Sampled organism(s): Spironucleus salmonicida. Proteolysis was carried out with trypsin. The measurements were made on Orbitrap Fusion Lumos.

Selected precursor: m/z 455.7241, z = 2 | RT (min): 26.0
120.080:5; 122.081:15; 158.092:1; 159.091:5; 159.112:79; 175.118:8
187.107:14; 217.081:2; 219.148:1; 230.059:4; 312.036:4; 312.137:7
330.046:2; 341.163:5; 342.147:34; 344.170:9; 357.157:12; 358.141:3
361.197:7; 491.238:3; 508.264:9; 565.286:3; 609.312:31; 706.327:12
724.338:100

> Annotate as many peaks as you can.
175.118 y1 +R, 361.197 y2 +W, 508.264 y3 +F, 609.312 y4 +T, 724.338 y5 +D, 187.107 b2 +SV, 158.092 y1-NH3, 344.170 y2-NH3, 491.238 y3-NH3, 706.327 y5-H2O, 159.112 a2, 217.081 int DT, 120.080 immonium F, 159.091 immonium W

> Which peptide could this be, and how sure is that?
SVDTFWR
Conf.: very high